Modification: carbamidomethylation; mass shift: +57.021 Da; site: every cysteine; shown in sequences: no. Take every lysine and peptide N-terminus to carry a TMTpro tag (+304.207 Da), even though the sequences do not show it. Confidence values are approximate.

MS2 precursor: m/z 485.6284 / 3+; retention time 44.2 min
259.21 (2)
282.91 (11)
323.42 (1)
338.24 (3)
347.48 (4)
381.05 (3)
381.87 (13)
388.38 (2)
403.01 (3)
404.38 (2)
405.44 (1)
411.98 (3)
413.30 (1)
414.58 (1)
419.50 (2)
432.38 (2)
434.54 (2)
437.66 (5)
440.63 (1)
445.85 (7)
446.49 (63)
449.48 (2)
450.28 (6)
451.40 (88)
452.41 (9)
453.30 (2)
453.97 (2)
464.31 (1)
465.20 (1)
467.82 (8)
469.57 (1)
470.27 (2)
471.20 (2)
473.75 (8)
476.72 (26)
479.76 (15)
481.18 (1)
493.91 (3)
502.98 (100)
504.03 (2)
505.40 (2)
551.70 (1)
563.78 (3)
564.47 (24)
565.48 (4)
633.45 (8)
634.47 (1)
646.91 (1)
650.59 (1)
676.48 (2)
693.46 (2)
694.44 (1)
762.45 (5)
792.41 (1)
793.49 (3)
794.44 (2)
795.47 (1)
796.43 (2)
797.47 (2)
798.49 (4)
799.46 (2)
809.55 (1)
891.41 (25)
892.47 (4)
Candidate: VTQEEIK (80%)
Neutral mass: 1453.863 Da
Fragment assignments: 451.40 [y1], 564.47 [y2], 282.91 [y2^2], 693.46 [y3], 411.98 [y4^2], 404.38 [b1], 633.45 [b3], 762.45 [b4], 381.87 [b4^2], 891.41 [b5], 446.49 [b5^2], 502.98 [b6^2], 493.91 [b6-H2O^2], 479.76 [prec-H2O^3], 452.41 [y1 13C], 565.48 [y2 13C], 634.47 [b3 13C], 892.47 [b5 13C]

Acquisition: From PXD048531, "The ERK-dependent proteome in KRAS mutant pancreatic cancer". The analysed material came from Homo sapiens. Recorded for this sample: material: cultured cells; health: pancreatic ductal adenocarcinoma (KRAS mutant); extract: total peptides (global proteome); multiplexed conditions: SCH772984 1 uM vs vehicle (DMSO), 1 h and 24 h; fraction: 15. Cleaved with trypsin. Instrument and fragmentation method: Orbitrap Fusion Lumos, CID. Fragment tolerance: 0.5 m/z.